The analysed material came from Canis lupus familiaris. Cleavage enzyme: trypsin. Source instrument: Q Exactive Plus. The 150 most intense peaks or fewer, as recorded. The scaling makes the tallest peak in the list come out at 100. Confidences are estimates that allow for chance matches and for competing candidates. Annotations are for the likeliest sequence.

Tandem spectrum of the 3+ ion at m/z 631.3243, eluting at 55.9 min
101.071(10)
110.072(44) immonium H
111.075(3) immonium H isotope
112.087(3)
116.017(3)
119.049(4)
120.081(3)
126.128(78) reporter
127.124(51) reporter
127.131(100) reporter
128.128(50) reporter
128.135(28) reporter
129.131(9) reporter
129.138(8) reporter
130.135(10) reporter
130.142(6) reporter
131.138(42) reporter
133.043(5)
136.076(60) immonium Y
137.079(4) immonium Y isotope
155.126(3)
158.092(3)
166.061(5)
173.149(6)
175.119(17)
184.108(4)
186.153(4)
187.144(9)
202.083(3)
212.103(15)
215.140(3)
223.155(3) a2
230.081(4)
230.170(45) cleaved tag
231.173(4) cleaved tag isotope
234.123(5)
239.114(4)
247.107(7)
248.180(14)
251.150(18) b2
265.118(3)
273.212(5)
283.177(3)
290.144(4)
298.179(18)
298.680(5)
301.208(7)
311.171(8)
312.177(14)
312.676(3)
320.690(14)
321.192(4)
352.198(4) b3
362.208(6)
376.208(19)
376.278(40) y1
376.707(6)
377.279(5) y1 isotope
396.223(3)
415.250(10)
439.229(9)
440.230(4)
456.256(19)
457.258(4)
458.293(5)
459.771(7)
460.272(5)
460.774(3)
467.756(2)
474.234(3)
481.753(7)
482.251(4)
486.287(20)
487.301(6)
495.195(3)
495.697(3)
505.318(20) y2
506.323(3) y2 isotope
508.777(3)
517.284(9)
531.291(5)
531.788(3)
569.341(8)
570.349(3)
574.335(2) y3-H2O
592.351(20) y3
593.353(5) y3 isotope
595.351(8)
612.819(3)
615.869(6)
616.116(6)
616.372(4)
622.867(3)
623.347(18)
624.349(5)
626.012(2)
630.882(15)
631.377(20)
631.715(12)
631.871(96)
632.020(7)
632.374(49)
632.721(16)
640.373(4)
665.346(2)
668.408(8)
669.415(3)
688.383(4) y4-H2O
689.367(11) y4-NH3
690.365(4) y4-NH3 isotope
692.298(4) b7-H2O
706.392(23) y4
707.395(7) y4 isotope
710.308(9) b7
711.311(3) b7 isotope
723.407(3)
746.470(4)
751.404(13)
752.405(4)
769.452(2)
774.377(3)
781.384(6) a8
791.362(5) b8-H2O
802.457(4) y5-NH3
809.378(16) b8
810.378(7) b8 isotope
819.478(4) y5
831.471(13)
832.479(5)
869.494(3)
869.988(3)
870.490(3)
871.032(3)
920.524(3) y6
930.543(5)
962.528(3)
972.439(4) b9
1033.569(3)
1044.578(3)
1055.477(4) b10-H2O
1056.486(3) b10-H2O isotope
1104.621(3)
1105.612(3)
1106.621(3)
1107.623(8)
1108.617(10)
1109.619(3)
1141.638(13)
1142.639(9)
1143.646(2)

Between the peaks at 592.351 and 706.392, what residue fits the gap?
Taking the difference yields 114.041, in agreement with asparagine (N), residue mass 114.043.

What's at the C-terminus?
It is lysine (K).

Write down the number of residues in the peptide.
Number of residues: 15.

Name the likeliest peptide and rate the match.
LHTEGDGVYTLNSEK(+229.16) - 99%

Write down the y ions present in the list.
y1, y2, y3, y4, y5 and y6.

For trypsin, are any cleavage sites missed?
None present.

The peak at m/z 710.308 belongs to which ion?
The m/z 710.308 peak is b7, meaning the first 7 residues (LHTEGDG), charge 1+.

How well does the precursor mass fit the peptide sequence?
-0.8 ppm, based on a calculated m/z of 631.3248.